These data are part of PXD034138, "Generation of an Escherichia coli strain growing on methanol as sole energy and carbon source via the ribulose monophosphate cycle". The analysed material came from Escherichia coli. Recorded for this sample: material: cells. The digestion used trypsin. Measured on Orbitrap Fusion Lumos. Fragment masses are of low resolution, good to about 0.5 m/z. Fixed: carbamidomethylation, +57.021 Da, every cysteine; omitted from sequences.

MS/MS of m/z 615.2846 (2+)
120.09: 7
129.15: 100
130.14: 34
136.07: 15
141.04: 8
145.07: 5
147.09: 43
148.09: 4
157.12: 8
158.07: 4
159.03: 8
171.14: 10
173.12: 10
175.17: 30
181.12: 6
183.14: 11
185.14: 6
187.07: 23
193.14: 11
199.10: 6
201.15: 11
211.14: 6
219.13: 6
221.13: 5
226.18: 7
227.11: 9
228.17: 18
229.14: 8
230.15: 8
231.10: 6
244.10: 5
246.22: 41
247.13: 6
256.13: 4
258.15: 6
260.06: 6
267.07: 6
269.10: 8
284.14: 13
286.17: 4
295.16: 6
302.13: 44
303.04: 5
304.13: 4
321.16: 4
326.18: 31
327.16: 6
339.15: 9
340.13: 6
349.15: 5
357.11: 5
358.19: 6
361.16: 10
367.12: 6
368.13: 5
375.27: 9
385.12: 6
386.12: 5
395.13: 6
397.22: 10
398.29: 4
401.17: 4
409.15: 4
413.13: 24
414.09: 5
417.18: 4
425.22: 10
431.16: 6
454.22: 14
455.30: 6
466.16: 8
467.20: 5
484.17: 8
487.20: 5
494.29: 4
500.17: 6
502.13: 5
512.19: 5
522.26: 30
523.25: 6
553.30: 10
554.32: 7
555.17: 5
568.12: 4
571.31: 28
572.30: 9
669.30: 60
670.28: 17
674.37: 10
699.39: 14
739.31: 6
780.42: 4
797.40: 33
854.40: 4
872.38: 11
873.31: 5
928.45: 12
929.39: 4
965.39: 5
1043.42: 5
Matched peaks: [(175.17, "y1"), (304.13, "y2"), (375.27, "y3"), (522.26, "y4"), (669.30, "y5"), (797.40, "y6"), (928.45, "y7"), (1043.42, "y8"), (187.07, "b2"), (302.13, "b3"), (157.12, "y1-H2O"), (286.17, "y2-H2O"), (358.19, "y3-NH3"), (326.18, "y5-H2O++"), (780.42, "y6-NH3"), (284.14, "b3-H2O"), (159.03, "a2"), (120.09, "imm(F)"), (523.25, "y4 13C"), (670.28, "y5 13C"), (929.39, "y7 13C")]
ID: ADDMKFFAER [0.98]
Modified residues: none | Precursor mass error: -0.0 ppm | Matched intensity: 32% | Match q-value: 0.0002 | Residues the ladder does not order: A1-D2